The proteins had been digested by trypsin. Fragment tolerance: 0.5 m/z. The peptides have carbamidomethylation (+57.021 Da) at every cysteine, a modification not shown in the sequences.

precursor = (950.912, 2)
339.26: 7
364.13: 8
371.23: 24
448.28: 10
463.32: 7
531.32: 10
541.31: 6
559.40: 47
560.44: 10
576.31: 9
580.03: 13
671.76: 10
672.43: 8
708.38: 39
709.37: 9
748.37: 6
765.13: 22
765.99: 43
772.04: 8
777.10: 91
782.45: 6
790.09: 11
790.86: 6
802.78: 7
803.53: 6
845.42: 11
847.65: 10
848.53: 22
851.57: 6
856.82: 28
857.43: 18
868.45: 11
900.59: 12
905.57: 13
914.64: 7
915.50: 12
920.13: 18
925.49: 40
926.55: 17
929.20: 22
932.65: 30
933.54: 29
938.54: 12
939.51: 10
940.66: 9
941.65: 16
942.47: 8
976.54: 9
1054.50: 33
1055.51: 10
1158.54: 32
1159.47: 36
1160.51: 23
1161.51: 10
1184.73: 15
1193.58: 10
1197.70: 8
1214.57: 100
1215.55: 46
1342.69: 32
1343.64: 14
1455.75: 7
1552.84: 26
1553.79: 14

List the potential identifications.
TSCPLKCEGCPYSWR
Confidence in the match: almost certain

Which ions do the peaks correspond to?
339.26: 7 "n/a"
364.13: 8 "n/a"
371.23: 24 "n/a"
448.28: 10 "y3"
463.32: 7 "y7(2+)"
531.32: 10 "a5"
541.31: 6 "b5-18"
559.40: 47 "b5"
560.44: 10 "b5 isotope"
576.31: 9 "n/a"
580.03: 13 "n/a"
671.76: 10 "n/a"
672.43: 8 "n/a"
708.38: 39 "y5"
709.37: 9 "y5 isotope"
748.37: 6 "n/a"
765.13: 22 "n/a"
765.99: 43 "n/a"
772.04: 8 "n/a"
777.10: 91 "y12(2+)"
782.45: 6 "n/a"
790.09: 11 "n/a"
790.86: 6 "n/a"
802.78: 7 "n/a"
803.53: 6 "n/a"
845.42: 11 "n/a"
847.65: 10 "n/a"
848.53: 22 "n/a"
851.57: 6 "y6-17"
856.82: 28 "n/a"
857.43: 18 "n/a"
868.45: 11 "y6"
900.59: 12 "y14(2+)"
905.57: 13 "n/a"
914.64: 7 "n/a"
915.50: 12 "n/a"
920.13: 18 "n/a"
925.49: 40 "y7"
926.55: 17 "y7 isotope"
929.20: 22 "n/a"
932.65: 30 "n/a"
933.54: 29 "n/a"
938.54: 12 "n/a"
939.51: 10 "n/a"
940.66: 9 "n/a"
941.65: 16 "n/a"
942.47: 8 "n/a"
976.54: 9 "b8"
1054.50: 33 "y8"
1055.51: 10 "y8 isotope"
1158.54: 32 "n/a"
1159.47: 36 "n/a"
1160.51: 23 "n/a"
1161.51: 10 "n/a"
1184.73: 15 "n/a"
1193.58: 10 "b10"
1197.70: 8 "n/a"
1214.57: 100 "y9"
1215.55: 46 "y9 isotope"
1342.69: 32 "y10"
1343.64: 14 "y10 isotope"
1455.75: 7 "y11"
1552.84: 26 "y12"
1553.79: 14 "y12 isotope"